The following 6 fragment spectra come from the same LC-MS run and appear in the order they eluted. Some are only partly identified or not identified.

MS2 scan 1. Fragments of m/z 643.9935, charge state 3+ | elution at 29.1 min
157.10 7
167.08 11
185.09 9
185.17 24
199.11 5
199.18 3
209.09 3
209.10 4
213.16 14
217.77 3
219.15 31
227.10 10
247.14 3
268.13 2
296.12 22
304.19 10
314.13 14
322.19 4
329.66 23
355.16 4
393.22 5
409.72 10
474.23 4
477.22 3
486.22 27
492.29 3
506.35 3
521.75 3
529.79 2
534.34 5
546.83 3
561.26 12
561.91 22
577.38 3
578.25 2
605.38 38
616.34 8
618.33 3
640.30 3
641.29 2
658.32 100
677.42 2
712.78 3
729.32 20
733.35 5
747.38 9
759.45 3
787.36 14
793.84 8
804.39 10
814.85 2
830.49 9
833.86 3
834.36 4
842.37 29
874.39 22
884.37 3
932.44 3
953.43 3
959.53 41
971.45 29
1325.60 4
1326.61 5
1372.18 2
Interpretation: IVLAHAPGAEPSEPSSPS(fo)R [0.45]; or IVLAHAPGAEPSEPSS(fo)PSR [0.45]
Peak annotations, assuming the first:
157.10 7 int(PS-CO)
167.08 11 int(PS-H2O)
185.09 9 int(PS)
185.17 24 a2
199.11 5 int(EP-CO)
199.18 3 ?
209.09 3 int(EP-H2O)
209.10 4 int(AH)
213.16 14 b2
217.77 3 ?
219.15 31 ?
227.10 10 int(EP)
247.14 3 ?
268.13 2 ?
296.12 22 int(EPS-H2O)
304.19 10 ?
314.13 14 int(EPS)
322.19 4 int(LAH)
329.66 23 y6^2+
355.16 4 int(PGAE)
393.22 5 int(LAHA)
409.72 10 ?
474.23 4 y4
477.22 3 y9-H2O^2+
486.22 27 y9^2+
492.29 3 ?
506.35 3 a5
521.75 3 ?
529.79 2 ?
534.34 5 b5
546.83 3 ?
561.26 12 y5
561.91 22 ?
577.38 3 a6
578.25 2 ?
605.38 38 b6
616.34 8 ?
618.33 3 ?
640.30 3 y6-H2O
641.29 2 y6-NH3
658.32 100 y6
677.42 2 ?
712.78 3 ?
729.32 20 ?
733.35 5 ?
747.38 9 ?
759.45 3 b8
787.36 14 y7
793.84 8 ?
804.39 10 ?
814.85 2 ?
830.49 9 b9
833.86 3 ?
834.36 4 ?
842.37 29 ?
874.39 22 y8
884.37 3 ?
932.44 3 ?
953.43 3 y9-H2O
959.53 41 b10
971.45 29 y9
1325.60 4 y13
1326.61 5 y13 M+1
1372.18 2 ?

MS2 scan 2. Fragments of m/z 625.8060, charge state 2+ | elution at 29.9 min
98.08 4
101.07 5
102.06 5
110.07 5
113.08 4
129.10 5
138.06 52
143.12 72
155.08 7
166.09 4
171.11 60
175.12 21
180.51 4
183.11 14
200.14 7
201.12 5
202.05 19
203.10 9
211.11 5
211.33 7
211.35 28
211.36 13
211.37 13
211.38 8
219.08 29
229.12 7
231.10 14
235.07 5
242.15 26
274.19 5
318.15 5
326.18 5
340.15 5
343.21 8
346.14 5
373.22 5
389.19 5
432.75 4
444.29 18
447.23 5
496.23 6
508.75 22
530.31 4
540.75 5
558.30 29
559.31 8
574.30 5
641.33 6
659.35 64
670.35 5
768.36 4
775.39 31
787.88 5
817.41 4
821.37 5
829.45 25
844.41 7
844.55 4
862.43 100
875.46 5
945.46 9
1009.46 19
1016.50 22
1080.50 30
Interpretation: AVAM(ox)SST(fo)DGLVR [0.55]; or AVAM(ox)SS(fo)TDGLVR [0.35]
Peak annotations, assuming the first:
98.08 4 ?
101.07 5 ?
102.06 5 ?
110.07 5 ?
113.08 4 ?
129.10 5 ?
138.06 52 ?
143.12 72 a2
155.08 7 ?
166.09 4 ?
171.11 60 b2
175.12 21 y1
180.51 4 ?
183.11 14 ?
200.14 7 ?
201.12 5 ?
202.05 19 ?
203.10 9 ?
211.11 5 ?
211.33 7 ?
211.35 28 ?
211.36 13 ?
211.37 13 ?
211.38 8 ?
219.08 29 int(AM(ox))
229.12 7 ?
231.10 14 ?
235.07 5 int(M(ox)S)
242.15 26 b3
274.19 5 y2
318.15 5 int(VAM(ox))
326.18 5 ?
340.15 5 ?
343.21 8 ?
346.14 5 ?
373.22 5 ?
389.19 5 b4
432.75 4 ?
444.29 18 y4
447.23 5 ?
496.23 6 y9-H2O^2+
508.75 22 y10-CH4SO^2+
530.31 4 ?
540.75 5 y10^2+
558.30 29 ?
559.31 8 ?
574.30 5 ?
641.33 6 ?
659.35 64 ?
670.35 5 y6-H2O
768.36 4 ?
775.39 31 y7
787.88 5 ?
817.41 4 ?
821.37 5 ?
829.45 25 ?
844.41 7 y8-H2O
844.55 4 ?
862.43 100 y8
875.46 5 ?
945.46 9 y9-CH4SO
1009.46 19 y9
1016.50 22 y10-CH4SO
1080.50 30 y10

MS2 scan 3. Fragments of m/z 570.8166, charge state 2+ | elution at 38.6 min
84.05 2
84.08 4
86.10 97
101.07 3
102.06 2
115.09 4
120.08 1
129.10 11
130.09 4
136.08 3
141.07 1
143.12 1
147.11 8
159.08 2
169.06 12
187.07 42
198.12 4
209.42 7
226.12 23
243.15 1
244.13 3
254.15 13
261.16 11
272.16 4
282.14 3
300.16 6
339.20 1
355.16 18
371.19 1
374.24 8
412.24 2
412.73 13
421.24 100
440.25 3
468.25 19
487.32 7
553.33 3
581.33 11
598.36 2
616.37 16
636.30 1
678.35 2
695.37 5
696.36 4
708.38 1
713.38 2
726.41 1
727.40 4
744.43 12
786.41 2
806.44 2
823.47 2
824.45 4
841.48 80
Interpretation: EGIPQEILNK [0.99]
Peak annotations:
84.05 2 imm(E-H2O)
84.08 4 imm(K-NH3)
86.10 97 imm(L/I)
101.07 3 imm(Q)
102.06 2 a1
115.09 4 ?
120.08 1 ?
129.10 11 y1-H2O
130.09 4 y1-NH3
136.08 3 ?
141.07 1 ?
143.12 1 ?
147.11 8 y1
159.08 2 a2
169.06 12 b2-H2O
187.07 42 b2
198.12 4 int(PQ-CO)
209.42 7 ?
226.12 23 int(PQ)
243.15 1 y2-H2O
244.13 3 y2-NH3
254.15 13 ?
261.16 11 y2
272.16 4 a3
282.14 3 b3-H2O
300.16 6 b3
339.20 1 int(IPQ)
355.16 18 int(PQE)
371.19 1 int(QEI)
374.24 8 y3
412.24 2 y7-H2O^2+
412.73 13 y7-NH3^2+
421.24 100 y7^2+
440.25 3 ?
468.25 19 int(IPQE)
487.32 7 y4
553.33 3 ?
581.33 11 int(PQEIL)
598.36 2 y5-H2O
616.37 16 y5
636.30 1 b6-H2O
678.35 2 ?
695.37 5 int(PQEILN)
696.36 4 ?
708.38 1 ?
713.38 2 ?
726.41 1 y6-H2O
727.40 4 y6-NH3
744.43 12 y6
786.41 2 ?
806.44 2 ?
823.47 2 y7-H2O
824.45 4 y7-NH3
841.48 80 y7

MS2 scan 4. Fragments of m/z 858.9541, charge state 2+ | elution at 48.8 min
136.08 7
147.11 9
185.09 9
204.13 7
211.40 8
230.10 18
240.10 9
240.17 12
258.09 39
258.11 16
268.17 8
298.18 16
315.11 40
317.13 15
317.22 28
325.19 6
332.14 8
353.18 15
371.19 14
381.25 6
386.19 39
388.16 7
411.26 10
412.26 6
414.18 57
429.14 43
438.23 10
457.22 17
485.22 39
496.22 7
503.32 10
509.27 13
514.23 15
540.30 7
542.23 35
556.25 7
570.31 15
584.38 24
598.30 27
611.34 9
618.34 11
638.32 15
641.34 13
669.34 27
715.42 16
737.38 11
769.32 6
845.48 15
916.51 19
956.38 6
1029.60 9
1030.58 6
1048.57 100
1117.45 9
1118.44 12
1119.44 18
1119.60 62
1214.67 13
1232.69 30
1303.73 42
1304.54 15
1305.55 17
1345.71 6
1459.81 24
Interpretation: PC(cam)GVALAPTLVEAYQK [0.99]
Peak annotations:
136.08 7 imm(Y)
147.11 9 y1
185.09 9 ?
204.13 7 ?
211.40 8 ?
230.10 18 a2
240.10 9 ?
240.17 12 ?
258.09 39 b2
258.11 16 ?
268.17 8 ?
298.18 16 ?
315.11 40 b3
317.13 15 int(C(cam)GV)
317.22 28 ?
325.19 6 ?
332.14 8 ?
353.18 15 ?
371.19 14 ?
381.25 6 ?
386.19 39 a4
388.16 7 int(C(cam)GVA)
411.26 10 int(PTLV)
412.26 6 ?
414.18 57 b4
429.14 43 ?
438.23 10 y3
457.22 17 a5
485.22 39 b5
496.22 7 ?
503.32 10 ?
509.27 13 y4
514.23 15 ?
540.30 7 int(PTLVE)
542.23 35 ?
556.25 7 ?
570.31 15 a6
584.38 24 ?
598.30 27 b6
611.34 9 int(PTLVEA)
618.34 11 ?
638.32 15 y5
641.34 13 a7
669.34 27 b7
715.42 16 ?
737.38 11 y6
769.32 6 ?
845.48 15 ?
916.51 19 ?
956.38 6 ?
1029.60 9 ?
1030.58 6 ?
1048.57 100 y9
1117.45 9 ?
1118.44 12 ?
1119.44 18 ?
1119.60 62 y10
1214.67 13 y11-H2O
1232.69 30 y11
1303.73 42 y12
1304.54 15 ?
1305.55 17 ?
1345.71 6 ?
1459.81 24 y14

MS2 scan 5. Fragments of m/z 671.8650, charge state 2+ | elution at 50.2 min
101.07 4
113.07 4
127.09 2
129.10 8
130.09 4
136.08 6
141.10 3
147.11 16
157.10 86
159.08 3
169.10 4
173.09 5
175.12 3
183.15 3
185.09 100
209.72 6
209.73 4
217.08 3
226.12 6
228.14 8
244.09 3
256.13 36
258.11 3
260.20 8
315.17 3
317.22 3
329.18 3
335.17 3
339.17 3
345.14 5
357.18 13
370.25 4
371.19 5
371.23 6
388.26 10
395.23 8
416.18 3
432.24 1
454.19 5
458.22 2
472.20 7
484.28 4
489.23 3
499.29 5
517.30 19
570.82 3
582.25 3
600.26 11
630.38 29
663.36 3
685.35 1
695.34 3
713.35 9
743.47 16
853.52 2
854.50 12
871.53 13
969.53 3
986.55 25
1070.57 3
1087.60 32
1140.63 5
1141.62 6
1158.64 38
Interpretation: (+26)-SAATDQILEQLK [0.85]
Peak annotations:
101.07 4 imm(Q)
113.07 4 ?
127.09 2 ?
129.10 8 y1-H2O
130.09 4 y1-NH3
136.08 6 ?
141.10 3 ?
147.11 16 y1
157.10 86 a2
159.08 3 ?
169.10 4 ?
173.09 5 int(AT)
175.12 3 ?
183.15 3 ?
185.09 100 b2
209.72 6 ?
209.73 4 ?
217.08 3 int(TD)
226.12 6 ?
228.14 8 a3
244.09 3 int(DQ)
256.13 36 b3
258.11 3 int(EQ)
260.20 8 y2
315.17 3 ?
317.22 3 ?
329.18 3 a4
335.17 3 ?
339.17 3 b4-H2O
345.14 5 int(TDQ)
357.18 13 b4
370.25 4 y3-H2O
371.19 5 int(LEQ)
371.23 6 y3-NH3
388.26 10 y3
395.23 8 ?
416.18 3 int(ATDQ)
432.24 1 ?
454.19 5 b5-H2O
458.22 2 int(TDQI)
472.20 7 b5
484.28 4 int(QILE)
489.23 3 ?
499.29 5 y4-H2O
517.30 19 y4
570.82 3 y10-H2O^2+
582.25 3 b6-H2O
600.26 11 b6
630.38 29 y5
663.36 3 ?
685.35 1 a7
695.34 3 b7-H2O
713.35 9 b7
743.47 16 y6
853.52 2 y7-H2O
854.50 12 y7-NH3
871.53 13 y7
969.53 3 y8-NH3
986.55 25 y8
1070.57 3 y9-NH3
1087.60 32 y9
1140.63 5 y10-H2O
1141.62 6 y10-H2O M+1
1158.64 38 y10

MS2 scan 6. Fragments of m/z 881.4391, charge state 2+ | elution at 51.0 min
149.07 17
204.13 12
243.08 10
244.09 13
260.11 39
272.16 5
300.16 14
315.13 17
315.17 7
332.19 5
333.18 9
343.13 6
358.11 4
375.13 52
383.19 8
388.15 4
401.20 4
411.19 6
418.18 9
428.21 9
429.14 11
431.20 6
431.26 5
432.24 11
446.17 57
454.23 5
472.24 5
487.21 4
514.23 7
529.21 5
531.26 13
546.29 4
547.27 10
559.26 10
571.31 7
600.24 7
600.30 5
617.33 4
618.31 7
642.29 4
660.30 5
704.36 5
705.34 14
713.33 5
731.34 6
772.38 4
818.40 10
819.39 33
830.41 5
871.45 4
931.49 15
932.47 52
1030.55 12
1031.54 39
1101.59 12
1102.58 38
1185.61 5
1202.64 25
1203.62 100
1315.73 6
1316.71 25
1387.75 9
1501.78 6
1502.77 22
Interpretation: MQDAITAVIN(deam)SADVQGK [0.50]; or MQDAITAVINSADVQ(deam)GK [0.45]
Peak annotations, assuming the first:
149.07 17 ?
204.13 12 y2
243.08 10 b2-NH3
244.09 13 int(QD)
260.11 39 b2
272.16 5 int(TAV)
300.16 14 int(DAI)
315.13 17 int(QDA)
315.17 7 y3-NH3
332.19 5 y3
333.18 9 ?
343.13 6 ?
358.11 4 b3-NH3
375.13 52 b3
383.19 8 ?
388.15 4 ?
401.20 4 int(DAIT)
411.19 6 ?
418.18 9 a4
428.21 9 int(QDAI)
429.14 11 b4-NH3
431.20 6 ?
431.26 5 y4
432.24 11 ?
446.17 57 b4
454.23 5 ?
472.24 5 ?
487.21 4 ?
514.23 7 ?
529.21 5 ?
531.26 13 a5
546.29 4 y5
547.27 10 ?
559.26 10 b5
571.31 7 ?
600.24 7 ?
600.30 5 y6-NH3
617.33 4 y6
618.31 7 ?
642.29 4 b6-H2O
660.30 5 b6
704.36 5 y7
705.34 14 ?
713.33 5 b7-H2O
731.34 6 b7
772.38 4 ?
818.40 10 ?
819.39 33 y8
830.41 5 b8
871.45 4 ?
931.49 15 ?
932.47 52 y9
1030.55 12 ?
1031.54 39 y10
1101.59 12 ?
1102.58 38 y11
1185.61 5 y12-H2O
1202.64 25 ?
1203.62 100 y12
1315.73 6 ?
1316.71 25 y13
1387.75 9 y14
1501.78 6 ?
1502.77 22 y15

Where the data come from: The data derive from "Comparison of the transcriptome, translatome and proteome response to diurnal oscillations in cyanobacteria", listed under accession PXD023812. Organism: Synechocystis sp. PCC 6803 substr. GT-I. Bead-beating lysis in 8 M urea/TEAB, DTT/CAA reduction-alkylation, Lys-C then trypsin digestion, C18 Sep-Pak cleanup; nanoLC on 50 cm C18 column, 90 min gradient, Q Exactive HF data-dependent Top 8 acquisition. Experimental condition: strain: PCC 6803 substrain GT-I; material: cells; medium: BG-11; setting: turbidostat photobioreactor, artificial day-night light regime, 7% CO2. The proteins were cleaved with trypsin. Instrument = Q Exactive HF; fragmentation = HCD.